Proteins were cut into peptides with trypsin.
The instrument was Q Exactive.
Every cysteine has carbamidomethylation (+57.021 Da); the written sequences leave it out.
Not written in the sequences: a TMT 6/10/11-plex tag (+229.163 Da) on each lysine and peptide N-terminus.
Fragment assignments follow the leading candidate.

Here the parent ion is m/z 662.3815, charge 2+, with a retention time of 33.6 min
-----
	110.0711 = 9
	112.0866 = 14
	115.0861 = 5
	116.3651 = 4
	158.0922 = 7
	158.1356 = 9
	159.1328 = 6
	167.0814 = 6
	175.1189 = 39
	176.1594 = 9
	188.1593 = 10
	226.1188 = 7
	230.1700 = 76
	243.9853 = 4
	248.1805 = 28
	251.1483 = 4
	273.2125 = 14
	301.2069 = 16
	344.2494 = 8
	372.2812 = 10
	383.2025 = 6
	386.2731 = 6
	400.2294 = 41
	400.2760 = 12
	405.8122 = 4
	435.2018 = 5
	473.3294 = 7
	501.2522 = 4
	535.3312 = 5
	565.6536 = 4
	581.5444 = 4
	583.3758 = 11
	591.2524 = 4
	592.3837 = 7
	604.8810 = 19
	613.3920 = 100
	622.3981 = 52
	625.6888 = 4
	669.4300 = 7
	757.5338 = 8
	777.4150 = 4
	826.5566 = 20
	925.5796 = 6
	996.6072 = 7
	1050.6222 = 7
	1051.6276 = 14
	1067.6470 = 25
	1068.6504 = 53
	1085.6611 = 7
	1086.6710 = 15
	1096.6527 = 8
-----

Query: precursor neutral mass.
Result 1322.748 Da; calc: (m/z − 1.00728) × 2.

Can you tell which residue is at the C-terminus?
R (arginine).

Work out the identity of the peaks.
112.0866 [immonium R-17]; 158.0922 [y1-17]; 175.1189 [y1]; 230.1700 [cleaved tag]; 273.2125 [a1]; 301.2069 [b1]; 372.2812 [a2]; 383.2025 [y3-17]; 400.2294 [y3]; 400.2760 [b2]; 613.3920 [prec-98^2]; 757.5338 [b3]; 826.5566 [b4-98]; 925.5796 [y6-98]

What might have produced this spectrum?
1. AVKS(ph)PQR (prob. 99%)

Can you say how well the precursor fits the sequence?
Expected m/z 662.3811; deviation +0.5 ppm.

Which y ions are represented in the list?
y1 and y3.

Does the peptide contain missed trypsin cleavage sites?
Number missed: 1, directly after K3.